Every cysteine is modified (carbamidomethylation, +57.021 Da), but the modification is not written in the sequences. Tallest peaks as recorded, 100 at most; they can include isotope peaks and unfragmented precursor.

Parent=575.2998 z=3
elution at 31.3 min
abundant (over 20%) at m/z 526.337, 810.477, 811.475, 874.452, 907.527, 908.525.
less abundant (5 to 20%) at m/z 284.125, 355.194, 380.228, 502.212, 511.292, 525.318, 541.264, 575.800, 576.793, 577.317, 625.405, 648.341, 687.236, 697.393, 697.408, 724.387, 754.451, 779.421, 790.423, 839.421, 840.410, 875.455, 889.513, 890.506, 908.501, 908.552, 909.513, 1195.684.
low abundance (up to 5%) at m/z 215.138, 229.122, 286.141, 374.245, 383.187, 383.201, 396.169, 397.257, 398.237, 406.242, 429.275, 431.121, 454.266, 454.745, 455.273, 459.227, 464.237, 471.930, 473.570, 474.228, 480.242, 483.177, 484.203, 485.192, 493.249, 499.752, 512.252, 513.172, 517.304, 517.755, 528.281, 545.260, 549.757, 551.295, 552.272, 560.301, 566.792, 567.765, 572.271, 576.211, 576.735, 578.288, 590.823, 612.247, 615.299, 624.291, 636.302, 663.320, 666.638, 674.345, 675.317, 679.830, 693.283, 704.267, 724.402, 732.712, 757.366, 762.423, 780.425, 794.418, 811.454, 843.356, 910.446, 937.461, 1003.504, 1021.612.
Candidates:
* MNSDQQIPLTAQHLK | strong
Formula: C73H122N22O24S; Calculated monoisotopic mass: 1722.8723 Da; Explained intensity: 24%; Backbone bonds with an ion: 6 of 14; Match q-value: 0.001; Measured neutral mass: 1722.878 Da; Residues whose order the peaks leave open: M1-Q6, T10-A11, H13-K15
Interpreted peaks: 907.527 y8, 810.477 y7, 811.475 y7 13C, 697.393 y6, 889.513 y8-H2O, 687.236 b6-NH3, 380.228 y3-NH3, 648.341 internal PLTAQH, 525.318 y4, 397.257 y3, 704.267 b6, 454.266 y8++, 431.121 b4-NH3

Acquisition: Species of origin: Chryseobacterium nematophagum. Cleaved with trypsin. Analysis was carried out on timsTOF HT.